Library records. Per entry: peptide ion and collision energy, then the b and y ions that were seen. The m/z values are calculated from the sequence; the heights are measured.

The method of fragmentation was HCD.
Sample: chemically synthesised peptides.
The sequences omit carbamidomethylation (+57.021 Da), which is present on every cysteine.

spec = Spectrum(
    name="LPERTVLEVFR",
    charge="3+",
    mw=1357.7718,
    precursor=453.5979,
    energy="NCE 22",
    peak_list=[(175.119, 1, "y1"), (211.144, 2, "b2"), (248.648, 1, "b4++"), (275.653, 1, "y4++"), (299.171, 1, "b5++"), (322.187, 3, "y2"), (332.195, 4, "y5++"), (348.706, 10, "b6++"), (381.729, 1, "y6++"), (405.248, 5, "b7++"), (421.256, 8, "y3"), (469.769, 3, "b8++"), (496.288, 1, "b4"), (510.303, 2, "y8++"), (519.303, 1, "b9++"), (550.298, 11, "y4"), (574.825, 17, "y9++"), (597.336, 1, "b5"), (623.351, 100, "y10++"), (663.382, 6, "y5"), (696.404, 5, "b6"), (762.451, 1, "y6"), (809.488, 1, "b7"), (863.499, 1, "y7"), (938.531, 1, "b8"), (1037.599, 1, "b9")]
)

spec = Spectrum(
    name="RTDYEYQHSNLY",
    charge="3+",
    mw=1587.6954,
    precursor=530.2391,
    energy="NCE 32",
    peak_list=[(182.081, 100, "y1"), (295.165, 3, "y2"), (333.148, 2, "b5++"), (373.183, 48, "b3"), (414.680, 2, "b6++"), (536.246, 28, "b4"), (547.239, 52, "b8++"), (590.755, 57, "b9++"), (647.776, 94, "b10++"), (665.289, 44, "b5"), (704.318, 28, "b11++"), (828.352, 18, "b6"), (956.411, 65, "b7"), (1093.470, 5, "b8")]
)

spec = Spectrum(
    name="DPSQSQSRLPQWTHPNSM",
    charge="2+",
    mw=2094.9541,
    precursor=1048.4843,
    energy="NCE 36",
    peak_list=[(150.058, 1, "y1"), (213.087, 5, "b2"), (237.090, 4, "y2"), (300.119, 6, "b3"), (351.133, 12, "y3"), (428.178, 5, "b4"), (448.186, 100, "y4"), (500.246, 2, "b9++"), (515.210, 4, "b5"), (585.245, 17, "y5"), (612.802, 6, "b11++"), (643.268, 2, "b6"), (683.838, 1, "y11++"), (686.293, 8, "y6"), (705.842, 3, "b12++"), (756.365, 4, "b13++"), (791.383, 1, "y13++"), (824.895, 8, "b14++"), (834.899, 1, "y14++"), (872.372, 5, "y7"), (873.421, 7, "b15++"), (886.401, 9, "b8"), (898.928, 2, "y15++"), (930.443, 4, "b16++"), (942.445, 2, "y16++"), (973.959, 3, "b17++"), (990.971, 32, "y17++"), (999.485, 10, "b9"), (1096.538, 1, "b10"), (1097.483, 9, "y9"), (1210.567, 2, "y10"), (1224.597, 5, "b11"), (1366.668, 1, "y11"), (1410.676, 2, "b12"), (1511.724, 2, "b13"), (1648.783, 1, "b14")]
)

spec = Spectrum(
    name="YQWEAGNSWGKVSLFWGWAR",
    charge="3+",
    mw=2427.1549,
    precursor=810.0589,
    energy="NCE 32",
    peak_list=[(175.119, 17, "y1"), (246.156, 4, "y2"), (292.129, 97, "b2"), (432.235, 4, "y3"), (478.208, 10, "b3"), (489.257, 34, "y4"), (653.856, 4, "y11++"), (675.336, 37, "y5"), (746.896, 10, "y12++"), (790.412, 10, "y13++"), (822.405, 36, "y6"), (847.434, 4, "y14++"), (875.944, 27, "y15++"), (911.463, 56, "y16++"), (935.489, 12, "y7"), (975.984, 40, "y17++"), (1022.521, 58, "y8"), (1069.024, 100, "y18++"), (1121.589, 30, "y9"), (1249.684, 11, "y10"), (1306.705, 24, "y11"), (1492.785, 6, "y12")]
)

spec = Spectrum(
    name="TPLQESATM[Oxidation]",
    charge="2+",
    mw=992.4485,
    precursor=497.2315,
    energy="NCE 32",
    peak_list=[(166.053, 100, "y1"), (199.108, 7, "b2"), (267.101, 39, "y2"), (312.192, 5, "b3"), (440.250, 9, "b4"), (569.293, 7, "b5"), (656.325, 5, "b6"), (727.362, 5, "b7")]
)

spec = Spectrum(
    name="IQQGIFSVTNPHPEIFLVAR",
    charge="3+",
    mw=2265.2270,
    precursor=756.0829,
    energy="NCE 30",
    peak_list=[(175.119, 14, "y1"), (242.150, 82, "b2"), (246.156, 5, "y2"), (345.224, 5, "y3"), (370.208, 19, "b3"), (427.230, 19, "b4"), (541.311, 9, "y9++"), (589.838, 20, "y10++"), (605.377, 7, "y5"), (646.859, 7, "y11++"), (697.383, 29, "y12++"), (746.917, 22, "y13++"), (790.433, 58, "y14++"), (863.967, 100, "y15++"), (944.556, 61, "y8"), (949.020, 67, "y17++"), (1013.049, 63, "y18++"), (1178.668, 55, "y10"), (1292.711, 12, "y11"), (1393.759, 14, "y12")]
)

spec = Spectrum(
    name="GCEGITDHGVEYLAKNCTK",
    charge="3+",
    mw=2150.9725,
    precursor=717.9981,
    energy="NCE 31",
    peak_list=[(147.113, 46, "y1"), (218.059, 60, "b2"), (248.160, 14, "y2"), (347.102, 21, "b3"), (408.191, 15, "y3"), (499.260, 21, "y8++"), (522.234, 30, "y4"), (563.782, 15, "y9++"), (650.329, 22, "y5"), (710.356, 44, "y12++"), (721.366, 37, "y6"), (818.393, 91, "y14++"), (834.450, 28, "y7"), (872.902, 15, "b16++"), (874.935, 30, "y15++"), (903.446, 100, "y16++"), (967.967, 94, "y17++"), (997.514, 14, "y8"), (1003.441, 19, "b18++"), (1126.556, 14, "y9"), (1155.474, 14, "b11")]
)

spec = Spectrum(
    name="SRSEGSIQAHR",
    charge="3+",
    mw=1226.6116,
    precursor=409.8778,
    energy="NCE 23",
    peak_list=[(156.593, 2, "y2++"), (175.119, 16, "y1"), (192.111, 9, "y3++"), (256.140, 15, "y4++"), (302.638, 5, "b6++"), (312.178, 16, "y2"), (312.682, 11, "y5++"), (359.180, 16, "b7++"), (383.215, 83, "y3"), (423.209, 11, "b8++"), (511.274, 98, "y4"), (517.237, 4, "b5"), (604.269, 100, "b6"), (624.358, 4, "y5"), (717.353, 30, "b7"), (845.411, 5, "b8")]
)